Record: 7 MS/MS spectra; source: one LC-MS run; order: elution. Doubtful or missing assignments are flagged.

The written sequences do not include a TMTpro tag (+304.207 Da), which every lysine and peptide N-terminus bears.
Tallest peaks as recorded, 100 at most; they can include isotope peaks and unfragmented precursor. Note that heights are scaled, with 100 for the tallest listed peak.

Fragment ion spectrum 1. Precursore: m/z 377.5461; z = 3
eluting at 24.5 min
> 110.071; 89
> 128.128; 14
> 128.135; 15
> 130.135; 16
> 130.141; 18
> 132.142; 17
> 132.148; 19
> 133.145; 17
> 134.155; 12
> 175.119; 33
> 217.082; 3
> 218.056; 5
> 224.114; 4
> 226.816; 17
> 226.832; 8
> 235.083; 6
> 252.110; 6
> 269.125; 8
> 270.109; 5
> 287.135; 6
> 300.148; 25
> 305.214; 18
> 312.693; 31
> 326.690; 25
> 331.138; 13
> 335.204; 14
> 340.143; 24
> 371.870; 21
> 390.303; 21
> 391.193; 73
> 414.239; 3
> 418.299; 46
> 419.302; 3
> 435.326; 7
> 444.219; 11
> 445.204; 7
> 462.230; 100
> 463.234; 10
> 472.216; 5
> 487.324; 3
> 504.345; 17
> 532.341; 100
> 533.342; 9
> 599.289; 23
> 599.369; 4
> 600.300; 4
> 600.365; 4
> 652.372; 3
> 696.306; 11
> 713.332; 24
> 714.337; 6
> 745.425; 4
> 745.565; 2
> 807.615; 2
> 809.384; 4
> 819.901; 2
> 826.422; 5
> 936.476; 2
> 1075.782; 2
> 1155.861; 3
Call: LNHASER
Estimated confidence: confident, 98%
Runners-up: none found
Share of listed intensity explained: 83%
Neutral mass: 1129.616 Da
Matched peaks: y1 (175.12), y3 (391.19), y4 (462.23), y5 (599.29), y5++ (300.15), y6 (713.33), b1 (418.30), b2 (532.34), b3++ (335.20), b5++ (414.24), y2-NH3 (287.14), y4-H2O (444.22), y4-NH3 (445.20), y6-NH3 (696.31), b3-NH3 (652.37), b3-NH3++ (326.69), a1 (390.30), a2 (504.35), parent-NH3+++ (371.87), internal SE (217.08), internal NH-CO (224.11), internal NH (252.11), immonium H (110.07), intact tag (305.21), reporter (128.13), reporter (128.14), reporter (130.14), reporter (130.14), reporter (132.14), reporter (132.15), reporter (133.15), reporter (134.16), b1 isotope (419.30), y4 isotope (463.23), b2 isotope (533.34), y6 isotope (714.34)

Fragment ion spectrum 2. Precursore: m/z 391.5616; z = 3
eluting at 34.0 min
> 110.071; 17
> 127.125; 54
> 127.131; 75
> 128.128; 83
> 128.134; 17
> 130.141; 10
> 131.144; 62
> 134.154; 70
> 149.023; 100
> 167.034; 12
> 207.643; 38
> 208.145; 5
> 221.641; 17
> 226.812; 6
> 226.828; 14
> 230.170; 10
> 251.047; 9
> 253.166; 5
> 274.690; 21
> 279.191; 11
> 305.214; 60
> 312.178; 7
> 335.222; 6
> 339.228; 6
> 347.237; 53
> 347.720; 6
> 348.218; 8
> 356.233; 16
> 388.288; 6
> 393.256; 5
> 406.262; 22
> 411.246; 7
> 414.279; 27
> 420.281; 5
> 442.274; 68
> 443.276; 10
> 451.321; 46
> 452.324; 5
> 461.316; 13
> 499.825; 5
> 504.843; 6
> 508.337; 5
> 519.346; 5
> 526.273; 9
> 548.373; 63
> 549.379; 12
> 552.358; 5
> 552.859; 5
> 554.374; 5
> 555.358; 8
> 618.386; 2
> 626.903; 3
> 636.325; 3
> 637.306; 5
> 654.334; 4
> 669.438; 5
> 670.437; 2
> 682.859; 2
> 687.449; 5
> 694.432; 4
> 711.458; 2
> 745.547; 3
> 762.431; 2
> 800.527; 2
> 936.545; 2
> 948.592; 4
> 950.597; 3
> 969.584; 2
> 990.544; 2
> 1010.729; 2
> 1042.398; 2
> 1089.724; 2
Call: TLQDVHR
Estimated confidence: leaning, 80%
Runners-up: none of these (doubtful, 20%)
Neutral mass: 1171.663 Da
Matched peaks: y2 (312.18), y3 (411.25), y4 (526.27), y5 (654.33), b1 (406.26), b2 (519.35), b4 (762.43), y5-H2O (636.33), y5-NH3 (637.31), immonium H (110.07), intact tag (305.21), reporter (127.13), reporter (127.13), reporter (128.13), reporter (128.13), reporter (130.14), reporter (131.14), reporter (134.15)

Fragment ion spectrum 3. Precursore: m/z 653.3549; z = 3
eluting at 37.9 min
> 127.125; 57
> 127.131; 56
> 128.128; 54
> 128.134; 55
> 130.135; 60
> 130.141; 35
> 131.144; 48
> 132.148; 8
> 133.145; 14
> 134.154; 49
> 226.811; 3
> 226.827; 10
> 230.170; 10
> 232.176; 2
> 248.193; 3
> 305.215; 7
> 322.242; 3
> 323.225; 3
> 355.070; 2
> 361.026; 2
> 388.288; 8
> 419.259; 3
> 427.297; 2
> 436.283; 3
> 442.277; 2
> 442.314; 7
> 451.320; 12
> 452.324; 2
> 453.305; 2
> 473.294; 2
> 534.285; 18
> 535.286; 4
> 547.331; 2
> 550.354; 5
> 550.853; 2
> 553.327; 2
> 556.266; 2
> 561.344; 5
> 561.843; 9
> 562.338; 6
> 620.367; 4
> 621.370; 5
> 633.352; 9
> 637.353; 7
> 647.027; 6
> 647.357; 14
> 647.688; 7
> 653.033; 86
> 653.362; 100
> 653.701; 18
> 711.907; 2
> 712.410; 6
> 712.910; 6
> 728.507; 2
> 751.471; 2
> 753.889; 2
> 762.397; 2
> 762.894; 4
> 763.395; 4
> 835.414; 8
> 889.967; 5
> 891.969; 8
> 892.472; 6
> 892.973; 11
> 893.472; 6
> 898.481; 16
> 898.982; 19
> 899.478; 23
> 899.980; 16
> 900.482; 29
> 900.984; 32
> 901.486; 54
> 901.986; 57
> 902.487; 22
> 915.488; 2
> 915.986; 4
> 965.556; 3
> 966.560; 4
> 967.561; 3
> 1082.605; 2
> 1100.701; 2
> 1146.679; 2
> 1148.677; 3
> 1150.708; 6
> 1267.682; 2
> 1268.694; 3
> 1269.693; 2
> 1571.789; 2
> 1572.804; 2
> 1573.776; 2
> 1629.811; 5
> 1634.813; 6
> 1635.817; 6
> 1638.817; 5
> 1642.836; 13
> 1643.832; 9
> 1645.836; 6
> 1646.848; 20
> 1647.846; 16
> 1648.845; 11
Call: no reliable match
Neutral mass: 1957.043 Da

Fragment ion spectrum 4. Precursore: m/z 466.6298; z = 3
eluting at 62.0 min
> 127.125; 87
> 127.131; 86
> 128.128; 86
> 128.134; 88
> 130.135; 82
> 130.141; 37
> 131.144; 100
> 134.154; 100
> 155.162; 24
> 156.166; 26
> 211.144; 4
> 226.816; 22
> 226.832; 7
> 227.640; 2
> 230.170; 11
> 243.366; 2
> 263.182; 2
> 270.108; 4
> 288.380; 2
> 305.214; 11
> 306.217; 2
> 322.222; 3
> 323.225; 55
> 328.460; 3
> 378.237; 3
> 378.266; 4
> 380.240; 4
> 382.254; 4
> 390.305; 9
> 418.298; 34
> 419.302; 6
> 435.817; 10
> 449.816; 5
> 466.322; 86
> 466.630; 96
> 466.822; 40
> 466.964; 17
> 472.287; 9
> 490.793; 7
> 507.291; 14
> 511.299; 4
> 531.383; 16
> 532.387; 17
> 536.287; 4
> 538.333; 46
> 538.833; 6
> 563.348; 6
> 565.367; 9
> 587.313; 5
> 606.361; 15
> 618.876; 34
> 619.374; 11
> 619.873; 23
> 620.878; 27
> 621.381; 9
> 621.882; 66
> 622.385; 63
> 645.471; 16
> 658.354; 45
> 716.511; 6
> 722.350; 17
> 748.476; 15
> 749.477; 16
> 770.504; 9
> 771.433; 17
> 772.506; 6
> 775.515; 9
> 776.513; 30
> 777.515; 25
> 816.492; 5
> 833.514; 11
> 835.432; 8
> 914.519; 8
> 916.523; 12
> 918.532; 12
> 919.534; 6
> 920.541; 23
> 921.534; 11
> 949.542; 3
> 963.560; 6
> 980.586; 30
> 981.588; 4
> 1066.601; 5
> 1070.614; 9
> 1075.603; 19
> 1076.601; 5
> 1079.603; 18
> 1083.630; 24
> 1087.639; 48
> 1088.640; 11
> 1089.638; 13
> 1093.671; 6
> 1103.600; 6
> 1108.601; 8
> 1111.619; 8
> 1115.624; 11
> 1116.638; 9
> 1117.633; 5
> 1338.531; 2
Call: not identified
Neutral mass: 1396.868 Da

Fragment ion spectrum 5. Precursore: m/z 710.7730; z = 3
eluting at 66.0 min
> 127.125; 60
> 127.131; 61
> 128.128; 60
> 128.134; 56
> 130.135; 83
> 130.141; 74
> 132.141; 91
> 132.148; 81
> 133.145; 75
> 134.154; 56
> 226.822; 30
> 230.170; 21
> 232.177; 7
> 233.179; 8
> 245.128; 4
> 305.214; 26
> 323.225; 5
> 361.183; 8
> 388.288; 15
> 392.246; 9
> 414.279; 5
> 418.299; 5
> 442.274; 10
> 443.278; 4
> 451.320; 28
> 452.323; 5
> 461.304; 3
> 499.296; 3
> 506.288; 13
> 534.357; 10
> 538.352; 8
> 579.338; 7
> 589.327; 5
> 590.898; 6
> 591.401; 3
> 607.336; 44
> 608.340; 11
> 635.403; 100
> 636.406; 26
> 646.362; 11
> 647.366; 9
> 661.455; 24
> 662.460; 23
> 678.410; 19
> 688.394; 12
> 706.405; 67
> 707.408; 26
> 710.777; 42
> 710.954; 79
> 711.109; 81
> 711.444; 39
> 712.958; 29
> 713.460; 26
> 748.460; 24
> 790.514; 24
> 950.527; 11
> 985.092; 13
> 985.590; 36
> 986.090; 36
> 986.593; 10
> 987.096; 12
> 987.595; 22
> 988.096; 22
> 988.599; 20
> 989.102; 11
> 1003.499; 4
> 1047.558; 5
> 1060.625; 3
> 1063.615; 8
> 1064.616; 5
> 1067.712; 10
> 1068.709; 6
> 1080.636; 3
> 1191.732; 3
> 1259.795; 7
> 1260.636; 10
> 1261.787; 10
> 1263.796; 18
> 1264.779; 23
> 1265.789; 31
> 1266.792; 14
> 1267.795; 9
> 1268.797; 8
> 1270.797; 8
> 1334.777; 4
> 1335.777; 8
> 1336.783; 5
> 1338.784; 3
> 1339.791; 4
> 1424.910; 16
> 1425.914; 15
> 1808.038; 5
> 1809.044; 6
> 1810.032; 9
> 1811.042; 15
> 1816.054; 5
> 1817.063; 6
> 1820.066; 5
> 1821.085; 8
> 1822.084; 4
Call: SNTVPFLKPSK
Estimated confidence: confident, 99%
Runners-up: none found
Share of listed intensity explained: 68%
Neutral mass: 2129.297 Da
Matched peaks: y1 (451.32), y2 (538.35), y3 (635.40), y4 (1067.71), y4++ (534.36), y5++ (590.90), y7 (1424.91), y7++ (712.96), b1 (392.25), b2 (506.29), b3 (607.34), b4 (706.41), b6 (950.53), b7 (1063.62), b8++ (748.46), b3-H2O (589.33), b4-H2O (688.39), a3 (579.34), a4 (678.41), parent+++ (710.78), internal PF (245.13), internal PFLK (790.51), intact tag (305.21), reporter (127.13), reporter (127.13), reporter (128.13), reporter (128.13), reporter (130.14), reporter (130.14), reporter (132.14), reporter (132.15), reporter (133.15), reporter (134.15), y1 isotope (452.32), y5++ isotope (591.40), b3 isotope (608.34), y3 isotope (636.41), b4 isotope (707.41), parent+++ isotope (711.11), parent+++ 2nd isotope (711.44), y7++ isotope (713.46), b7 isotope (1064.62), y4 isotope (1068.71), y7 isotope (1425.91)

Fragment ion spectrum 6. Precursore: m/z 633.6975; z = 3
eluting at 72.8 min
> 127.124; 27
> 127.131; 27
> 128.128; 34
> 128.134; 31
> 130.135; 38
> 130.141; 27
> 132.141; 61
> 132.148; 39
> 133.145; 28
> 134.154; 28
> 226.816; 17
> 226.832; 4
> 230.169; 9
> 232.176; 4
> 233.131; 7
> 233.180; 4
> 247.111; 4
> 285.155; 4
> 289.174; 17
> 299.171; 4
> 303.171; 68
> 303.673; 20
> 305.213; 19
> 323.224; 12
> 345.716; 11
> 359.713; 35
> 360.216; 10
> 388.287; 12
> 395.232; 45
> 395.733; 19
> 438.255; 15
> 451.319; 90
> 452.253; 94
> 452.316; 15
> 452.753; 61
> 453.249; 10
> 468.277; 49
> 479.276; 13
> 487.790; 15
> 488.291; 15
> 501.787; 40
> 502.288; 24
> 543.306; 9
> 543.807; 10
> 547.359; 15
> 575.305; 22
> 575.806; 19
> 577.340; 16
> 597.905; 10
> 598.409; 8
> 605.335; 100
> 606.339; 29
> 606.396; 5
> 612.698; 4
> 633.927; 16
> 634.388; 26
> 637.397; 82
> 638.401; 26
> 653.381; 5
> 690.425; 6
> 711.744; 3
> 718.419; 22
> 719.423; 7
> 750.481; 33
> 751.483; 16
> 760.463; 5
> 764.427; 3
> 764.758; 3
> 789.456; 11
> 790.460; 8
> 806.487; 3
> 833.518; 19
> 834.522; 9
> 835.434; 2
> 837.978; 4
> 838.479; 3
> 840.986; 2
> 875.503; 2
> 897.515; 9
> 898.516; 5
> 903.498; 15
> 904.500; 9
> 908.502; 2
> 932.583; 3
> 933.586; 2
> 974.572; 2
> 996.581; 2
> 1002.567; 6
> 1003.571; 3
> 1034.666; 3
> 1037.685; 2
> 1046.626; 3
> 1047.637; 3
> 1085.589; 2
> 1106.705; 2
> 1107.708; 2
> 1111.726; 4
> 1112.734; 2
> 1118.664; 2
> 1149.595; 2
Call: YHIANVM[Oxidation]LWK
Estimated confidence: fairly confident, 85%
Runners-up: YHIANVM[Oxidation]IWK (doubtful, 10%)
I/L variants: identical fragment masses.
Share of listed intensity explained: 81%
Neutral mass: 1898.071 Da
Matched peaks, assuming the first: y1 (451.32), y2 (637.40), y3 (750.48), y4 (897.52), y5 (996.58), b1 (468.28), b2 (605.34), b2++ (303.17), b3 (718.42), b3++ (359.71), b4 (789.46), b4++ (395.23), b5 (903.50), b5++ (452.25), b6 (1002.57), b6++ (501.79), b7 (1149.60), b7++ (575.31), y4-CH4SO (833.52), y5-CH4SO (932.58), y6-CH4SO (1046.63), a2 (577.34), a3 (690.43), a5 (875.50), a6 (974.57), internal VM[Oxidation] (247.11), internal ANV (285.16), internal IAN (299.17), intact tag (305.21), reporter (127.12), reporter (127.13), reporter (128.13), reporter (128.13), reporter (130.14), reporter (130.14), reporter (132.14), reporter (132.15), reporter (133.15), reporter (134.15), b2++ isotope (303.67), b3++ isotope (360.22), b4++ isotope (395.73), b5++ isotope (452.75), b6++ isotope (502.29), b7++ isotope (575.81), b2 isotope (606.34), y2 isotope (638.40), b3 isotope (719.42), y3 isotope (751.48), b4 isotope (790.46), y4-CH4SO isotope (834.52), y4 isotope (898.52), b5 isotope (904.50), y5-CH4SO isotope (933.59), b6 isotope (1003.57), y6-CH4SO isotope (1047.64)

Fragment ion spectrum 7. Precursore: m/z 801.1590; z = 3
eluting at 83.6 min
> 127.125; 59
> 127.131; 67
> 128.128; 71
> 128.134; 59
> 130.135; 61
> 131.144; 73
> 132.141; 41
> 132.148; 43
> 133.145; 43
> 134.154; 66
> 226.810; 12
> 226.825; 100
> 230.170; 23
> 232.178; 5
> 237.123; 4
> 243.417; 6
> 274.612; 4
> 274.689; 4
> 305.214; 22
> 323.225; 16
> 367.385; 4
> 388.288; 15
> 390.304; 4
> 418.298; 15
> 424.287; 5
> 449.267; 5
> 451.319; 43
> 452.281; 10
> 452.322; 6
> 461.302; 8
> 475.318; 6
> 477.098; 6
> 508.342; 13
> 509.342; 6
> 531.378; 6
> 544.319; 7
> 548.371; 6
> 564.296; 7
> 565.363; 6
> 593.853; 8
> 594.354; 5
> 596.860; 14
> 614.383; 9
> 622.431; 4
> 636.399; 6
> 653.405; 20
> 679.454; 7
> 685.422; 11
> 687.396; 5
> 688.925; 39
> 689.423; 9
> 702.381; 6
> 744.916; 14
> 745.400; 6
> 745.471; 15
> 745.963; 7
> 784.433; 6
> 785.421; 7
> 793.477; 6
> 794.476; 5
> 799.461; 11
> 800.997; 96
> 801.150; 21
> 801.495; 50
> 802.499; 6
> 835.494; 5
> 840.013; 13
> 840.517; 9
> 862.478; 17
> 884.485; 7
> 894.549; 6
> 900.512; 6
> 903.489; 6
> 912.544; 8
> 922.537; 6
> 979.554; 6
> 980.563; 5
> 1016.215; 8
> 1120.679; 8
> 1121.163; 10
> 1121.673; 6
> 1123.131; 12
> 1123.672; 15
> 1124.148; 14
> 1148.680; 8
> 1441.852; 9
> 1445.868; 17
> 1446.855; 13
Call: GSDKPVLAIINAYK
Estimated confidence: confident, 99%
Runners-up: none found
Share of listed intensity explained: 52%
Neutral mass: 2400.455 Da
Matched peaks: y1 (451.32), y2 (614.38), y3 (685.42), y4 (799.46), y5 (912.54), b2 (449.27), b3 (564.30), b6++ (596.86), b7++ (653.41), b8++ (688.93), b9++ (745.47), b12++ (894.55), intact tag (305.21), reporter (127.13), reporter (127.13), reporter (128.13), reporter (128.13), reporter (130.14), reporter (131.14), reporter (132.14), reporter (132.15), reporter (133.15), reporter (134.15), y1 isotope (452.32), b8++ isotope (689.42)

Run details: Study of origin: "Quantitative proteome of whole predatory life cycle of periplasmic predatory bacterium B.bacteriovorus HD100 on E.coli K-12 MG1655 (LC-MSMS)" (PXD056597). In terms of species, the sample is from Bdellovibrio bacteriovorus HD100. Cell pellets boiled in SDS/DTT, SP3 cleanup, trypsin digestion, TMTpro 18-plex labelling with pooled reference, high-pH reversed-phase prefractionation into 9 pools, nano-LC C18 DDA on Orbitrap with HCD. Sample conditions: strain: HD100 and K-12 MG1655; material: cell pellet; genotype: wild type; medium: Ca/HEPES buffer. Enzymatic digestion was performed using trypsin. Measurements were performed with Orbitrap Fusion Lumos as the instrument.